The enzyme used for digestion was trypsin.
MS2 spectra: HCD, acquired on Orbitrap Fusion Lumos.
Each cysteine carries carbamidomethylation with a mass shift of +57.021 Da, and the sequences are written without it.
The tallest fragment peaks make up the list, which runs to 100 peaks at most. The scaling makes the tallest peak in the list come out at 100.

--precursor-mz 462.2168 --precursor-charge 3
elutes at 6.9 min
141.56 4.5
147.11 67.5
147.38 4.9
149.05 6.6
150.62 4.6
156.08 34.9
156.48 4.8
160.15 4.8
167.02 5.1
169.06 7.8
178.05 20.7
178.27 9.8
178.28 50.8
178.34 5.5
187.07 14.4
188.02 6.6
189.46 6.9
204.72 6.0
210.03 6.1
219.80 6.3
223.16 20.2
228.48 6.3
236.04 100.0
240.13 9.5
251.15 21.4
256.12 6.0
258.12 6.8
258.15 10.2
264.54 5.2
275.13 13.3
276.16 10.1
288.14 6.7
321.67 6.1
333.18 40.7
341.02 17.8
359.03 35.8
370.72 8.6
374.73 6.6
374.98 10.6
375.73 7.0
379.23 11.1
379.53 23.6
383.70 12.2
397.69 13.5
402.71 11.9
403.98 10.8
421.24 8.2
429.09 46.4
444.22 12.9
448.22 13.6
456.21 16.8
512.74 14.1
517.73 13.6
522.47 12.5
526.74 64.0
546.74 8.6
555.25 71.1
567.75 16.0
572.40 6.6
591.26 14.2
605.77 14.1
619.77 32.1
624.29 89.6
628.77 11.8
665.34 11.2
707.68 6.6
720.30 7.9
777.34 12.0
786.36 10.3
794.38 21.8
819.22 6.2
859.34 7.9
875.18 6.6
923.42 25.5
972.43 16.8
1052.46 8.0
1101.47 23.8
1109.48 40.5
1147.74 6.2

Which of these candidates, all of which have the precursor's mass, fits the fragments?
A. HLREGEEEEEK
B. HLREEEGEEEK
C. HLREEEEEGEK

HLREEEEEGEK, choice C. Looking at matched b and y ions, we get 8 for A, 14 for B and 17 for C.

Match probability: 0.99
Assigned peaks:
147.11  y1
276.16  y2
333.18  y3
591.26  y5
720.30  y6
567.75  y9 2+
624.29  y10 2+
251.15  b2
665.34  b5
794.38  b6
397.69  b6 2+
923.42  b7
1052.46  b8
526.74  b8 2+
1109.48  b9
555.25  b9 2+
619.77  b10 2+
258.15  y2-H2O
517.73  b8-H2O 2+
223.16  a2
456.21  parent-H2O 3+
169.06  internal-EG-H2O
187.07  internal-EG